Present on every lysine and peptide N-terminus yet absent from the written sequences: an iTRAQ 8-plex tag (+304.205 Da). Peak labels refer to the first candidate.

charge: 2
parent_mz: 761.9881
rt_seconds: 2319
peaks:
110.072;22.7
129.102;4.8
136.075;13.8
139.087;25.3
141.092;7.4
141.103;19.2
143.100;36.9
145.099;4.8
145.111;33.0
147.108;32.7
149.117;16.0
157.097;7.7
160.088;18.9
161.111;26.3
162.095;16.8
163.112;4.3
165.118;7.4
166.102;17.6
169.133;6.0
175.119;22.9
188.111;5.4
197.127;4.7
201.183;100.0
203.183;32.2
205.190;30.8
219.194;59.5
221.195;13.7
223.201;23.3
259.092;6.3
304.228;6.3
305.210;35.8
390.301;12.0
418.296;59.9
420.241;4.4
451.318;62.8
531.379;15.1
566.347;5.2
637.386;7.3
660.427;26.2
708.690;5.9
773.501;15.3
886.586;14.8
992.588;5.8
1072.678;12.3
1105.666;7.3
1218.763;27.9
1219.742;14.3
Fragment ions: 451.318: y1, 566.347: y2, 637.386: y3, 992.588: y6, 1105.666: y7, 418.296: b1, 531.379: b2, 660.427: b3, 773.501: b4, 886.586: b5, 390.301: a1, 305.210: cleaved tag
Candidate sequences:
#1 LLELLADK (confidence 99%)
Modified residues: only the fixed ones
Formula: C56[13C]14H123N15[15N]2O19
Theoretical neutral mass: 1521.9592 Da
Mass error: +1.6 ppm
Intensity explained: 28%
Cleavages seen: 7 of 7
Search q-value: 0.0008
Taxon: Acanthochromis polyacanthus

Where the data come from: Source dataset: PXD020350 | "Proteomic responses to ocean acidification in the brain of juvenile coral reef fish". Source organism: Acanthochromis polyacanthus. Experimental condition: material: whole brain; time: juvenile, 5 weeks old; extract: protein, tryptic peptides, SCX fractionated; mixed channels: control and elevated CO2 (short-term, long-term, inter-generational) for sensitive and tolerant parental phenotypes. The digest was prepared with trypsin. Recorded on Q Exactive HF.